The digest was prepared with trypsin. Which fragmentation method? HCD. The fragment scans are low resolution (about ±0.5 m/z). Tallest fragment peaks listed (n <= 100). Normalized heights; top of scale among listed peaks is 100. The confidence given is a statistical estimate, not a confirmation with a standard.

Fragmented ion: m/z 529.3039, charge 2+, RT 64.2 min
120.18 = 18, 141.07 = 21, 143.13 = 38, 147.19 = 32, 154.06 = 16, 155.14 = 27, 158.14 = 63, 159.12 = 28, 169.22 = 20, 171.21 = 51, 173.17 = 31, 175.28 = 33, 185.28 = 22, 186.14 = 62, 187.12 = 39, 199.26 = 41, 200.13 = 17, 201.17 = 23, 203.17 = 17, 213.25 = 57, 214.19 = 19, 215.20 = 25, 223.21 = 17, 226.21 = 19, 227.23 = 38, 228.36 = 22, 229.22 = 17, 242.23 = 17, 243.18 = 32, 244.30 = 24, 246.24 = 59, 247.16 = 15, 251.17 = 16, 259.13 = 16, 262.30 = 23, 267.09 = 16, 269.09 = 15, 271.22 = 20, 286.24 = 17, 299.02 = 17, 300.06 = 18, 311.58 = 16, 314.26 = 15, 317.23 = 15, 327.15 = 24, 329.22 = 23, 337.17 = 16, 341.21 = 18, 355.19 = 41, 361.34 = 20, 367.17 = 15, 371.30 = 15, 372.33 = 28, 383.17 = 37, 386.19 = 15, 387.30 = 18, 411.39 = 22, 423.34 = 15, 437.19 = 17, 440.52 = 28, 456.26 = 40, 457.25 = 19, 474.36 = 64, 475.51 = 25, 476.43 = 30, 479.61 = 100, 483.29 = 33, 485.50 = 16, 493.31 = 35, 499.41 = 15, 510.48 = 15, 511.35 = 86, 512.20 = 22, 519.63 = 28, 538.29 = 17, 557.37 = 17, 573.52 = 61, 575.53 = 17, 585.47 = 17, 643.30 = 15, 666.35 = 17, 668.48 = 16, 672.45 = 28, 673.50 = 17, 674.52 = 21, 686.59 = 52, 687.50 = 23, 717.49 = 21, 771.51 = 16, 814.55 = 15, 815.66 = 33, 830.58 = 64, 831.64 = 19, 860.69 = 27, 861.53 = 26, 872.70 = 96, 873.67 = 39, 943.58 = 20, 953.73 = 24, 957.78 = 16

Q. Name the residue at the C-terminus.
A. That is arginine (R).

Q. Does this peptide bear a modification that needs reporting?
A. Negative.

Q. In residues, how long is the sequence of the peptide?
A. 10 amino acid residues.

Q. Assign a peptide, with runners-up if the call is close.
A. {"NAGELVSVLR": "very high"}

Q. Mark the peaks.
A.
158.14 a2
169.22 b2-17
175.28 y1
186.14 b2
215.20 a3
226.21 b3-17
243.18 b3
372.33 b4
387.30 y3
474.36 y4
475.51 y4+i
573.52 y5
686.59 y6
687.50 y6+i
815.66 y7
872.70 y8
873.67 y8+i

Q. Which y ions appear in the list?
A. y1, y3, y4, y5, y6, y7 and y8.

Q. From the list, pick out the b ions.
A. b2, b3 and b4.